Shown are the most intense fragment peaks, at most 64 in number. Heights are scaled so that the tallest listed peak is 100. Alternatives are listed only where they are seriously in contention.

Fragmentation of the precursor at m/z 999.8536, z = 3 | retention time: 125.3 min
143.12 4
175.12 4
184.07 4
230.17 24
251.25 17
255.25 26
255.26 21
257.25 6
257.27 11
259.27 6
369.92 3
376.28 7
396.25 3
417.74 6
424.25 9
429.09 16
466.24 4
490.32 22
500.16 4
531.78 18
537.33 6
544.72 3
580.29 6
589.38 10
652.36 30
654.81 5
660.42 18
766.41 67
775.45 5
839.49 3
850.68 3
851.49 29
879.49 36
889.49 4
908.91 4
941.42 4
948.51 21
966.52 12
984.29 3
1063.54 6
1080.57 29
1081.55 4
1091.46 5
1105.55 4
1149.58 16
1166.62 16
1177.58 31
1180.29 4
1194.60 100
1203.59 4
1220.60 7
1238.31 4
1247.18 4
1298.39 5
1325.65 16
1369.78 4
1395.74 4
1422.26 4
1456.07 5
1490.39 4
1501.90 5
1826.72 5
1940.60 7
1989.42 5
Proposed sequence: [TMT6plex]-GHLDNISNNMLIGAVNSENDAVNK[TMT6plex]
Confidence: 99%
Calculated mass: 2996.5391 Da
Intensity explained: 65%
Backbone bonds with an ion: 15 of 23
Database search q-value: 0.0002
From protein: Aconitase 2, mitochondrial (A0A3Q2FJS2)
Position in protein: 572-595
Species: Cyprinodon variegatus
Order taken from the database: G1-H2, L11-E18
Peak identities: {"cleaved tag": 230.17, "y1": 376.28, "a2": 396.25, "b2": 424.25, "y2": 490.32, "b8-H2O 2+": 531.78, "b3": 537.33, "y3": 589.38, "b4": 652.36, "b10-NH3 2+": 654.81, "y4": 660.42, "b5": 766.41, "y5": 775.45, "a6": 851.49, "b6": 879.49, "y6": 889.49, "b7-H2O": 948.51, "b7": 966.52, "b8-NH3": 1063.54, "b8": 1080.57, "b9-NH3": 1177.58, "b9": 1194.60, "b10": 1325.65}

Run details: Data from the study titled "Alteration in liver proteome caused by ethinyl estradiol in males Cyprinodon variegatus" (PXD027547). organism=Cyprinodon variegatus. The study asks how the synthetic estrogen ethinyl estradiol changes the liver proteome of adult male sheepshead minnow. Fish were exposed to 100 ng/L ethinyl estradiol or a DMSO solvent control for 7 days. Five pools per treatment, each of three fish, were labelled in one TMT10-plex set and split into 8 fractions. Experimental condition: run type: fraction series; material: liver; sex: male; TMT mix: 5 ethinyl estradiol 100 ng/L pools and 5 solvent control (DMSO) pools; time: 7 days exposure. enzyme=trypsin. Instrument used: LTQ Orbitrap Elite.